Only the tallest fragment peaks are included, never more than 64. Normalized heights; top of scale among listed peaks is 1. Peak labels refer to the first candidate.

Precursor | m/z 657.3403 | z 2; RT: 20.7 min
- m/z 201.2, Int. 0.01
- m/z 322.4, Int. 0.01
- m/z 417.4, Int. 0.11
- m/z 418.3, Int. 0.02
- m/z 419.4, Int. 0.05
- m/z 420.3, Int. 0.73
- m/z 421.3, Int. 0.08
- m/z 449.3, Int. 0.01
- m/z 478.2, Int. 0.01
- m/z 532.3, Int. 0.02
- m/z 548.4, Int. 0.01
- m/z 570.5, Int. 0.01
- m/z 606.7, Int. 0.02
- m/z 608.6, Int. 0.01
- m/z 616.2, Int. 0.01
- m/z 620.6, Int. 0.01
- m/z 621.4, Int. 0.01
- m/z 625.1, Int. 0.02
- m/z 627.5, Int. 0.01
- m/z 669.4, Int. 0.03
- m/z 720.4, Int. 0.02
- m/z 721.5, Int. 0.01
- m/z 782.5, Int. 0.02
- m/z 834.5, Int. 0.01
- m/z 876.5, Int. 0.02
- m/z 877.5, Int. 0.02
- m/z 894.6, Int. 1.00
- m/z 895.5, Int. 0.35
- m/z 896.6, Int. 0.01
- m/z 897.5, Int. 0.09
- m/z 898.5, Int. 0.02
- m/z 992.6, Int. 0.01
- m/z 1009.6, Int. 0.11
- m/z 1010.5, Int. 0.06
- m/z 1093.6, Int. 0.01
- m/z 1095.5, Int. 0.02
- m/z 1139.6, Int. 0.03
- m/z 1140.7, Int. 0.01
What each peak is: 417.4: y3 +LER | 532.3: y4 +D | 669.4: y5 +H | 894.6: y7 +PQ | 420.3: b1 +[+304.2054]-D | 782.5: b4 +PQH | 897.5: b5 +D | 1010.5: b6 +L | 1139.6: b7 +E | 876.5: y7-H2O | 992.6: b6-H2O | 418.3: y3 isotope | 421.3: b1 isotope | 895.5: y7 isotope | 898.5: b5 isotope | 1140.7: b7 isotope
Peptide: [+304.2054]-DPQHDLER (very strong)
PTMs: an iTRAQ 8-plex tag on the N-terminus; Formula: C48[13C]7H88N17[15N]O19; Monoisotopic mass: 1312.6678 Da; Mass error: -1.4 ppm; Intensity explained: 85%; Backbone bonds with an ion: 6 of 7; From protein: Cytochrome b-c1 complex subunit Rieske, mitochondrial (Uqcrfs1, P20788); Precursor neutral mass: 1312.666 Da; Order not fixed by the main ion series: P2-Q3

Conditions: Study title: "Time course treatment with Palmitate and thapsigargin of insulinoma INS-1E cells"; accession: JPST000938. The specimen is from Rattus rattus. Enzyme used for proteolysis: trypsin. Tandem mass spectra were obtained on LTQ Orbitrap Velos by means of CID fragmentation. Fragment masses are of low resolution, good to about 0.5 m/z.